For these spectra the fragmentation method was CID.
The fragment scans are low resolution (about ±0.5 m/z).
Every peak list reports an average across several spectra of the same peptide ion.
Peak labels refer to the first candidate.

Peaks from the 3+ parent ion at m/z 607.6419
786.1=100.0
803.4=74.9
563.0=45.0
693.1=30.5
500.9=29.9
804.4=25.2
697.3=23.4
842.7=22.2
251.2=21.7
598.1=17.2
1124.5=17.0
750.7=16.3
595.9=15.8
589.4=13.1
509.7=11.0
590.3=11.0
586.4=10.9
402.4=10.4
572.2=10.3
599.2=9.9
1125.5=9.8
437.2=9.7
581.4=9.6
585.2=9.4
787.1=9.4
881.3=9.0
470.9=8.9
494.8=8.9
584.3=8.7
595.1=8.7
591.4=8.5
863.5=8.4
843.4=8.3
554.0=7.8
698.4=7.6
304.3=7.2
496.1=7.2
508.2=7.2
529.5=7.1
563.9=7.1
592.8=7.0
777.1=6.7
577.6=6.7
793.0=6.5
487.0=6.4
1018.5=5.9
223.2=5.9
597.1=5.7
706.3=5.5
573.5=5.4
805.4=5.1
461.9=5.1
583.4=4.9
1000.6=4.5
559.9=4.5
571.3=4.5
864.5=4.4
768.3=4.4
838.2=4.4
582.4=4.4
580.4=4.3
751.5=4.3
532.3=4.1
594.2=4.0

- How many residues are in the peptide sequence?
  17 residues long.

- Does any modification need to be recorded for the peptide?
  Yes (carbamidomethylation on C14).

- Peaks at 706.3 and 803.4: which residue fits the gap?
  The gap equals 97.1 and corresponds to proline (P), which has a residue mass of 97.1.

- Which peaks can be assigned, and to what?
  * 223.2 = a2
* 251.2 = b2
* 402.4 = y8(2+)
* 437.2 = b4
* 470.9 = y9(2+)
* 500.9 = b9-H2O(2+) or y14(3+)
* 508.2 = y5
* 509.7 = b9(2+)
* 563.0 = y11(2+)
* 584.3 = b5
* 693.1 = y13(2+)
* 697.3 = b6
* 698.4 = b6 13C
* 706.3 = y7
* 750.7 = y14(2+)
* 786.1 = y15(2+)
* 803.4 = y8
* 804.4 = y8 13C
* 842.7 = y16(2+)
* 881.3 = b8
* 1018.5 = b9
* 1124.5 = y11
* 1125.5 = y11 13C

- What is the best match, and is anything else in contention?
  #1 HLADFLPSHPVVSC[Carbamidomethyl]GGK (prob. 99%)

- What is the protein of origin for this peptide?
  Putative glycine dehydrogenase (decarboxylating), mitochondrial (gcv2, Q09785), residues 804 to 820.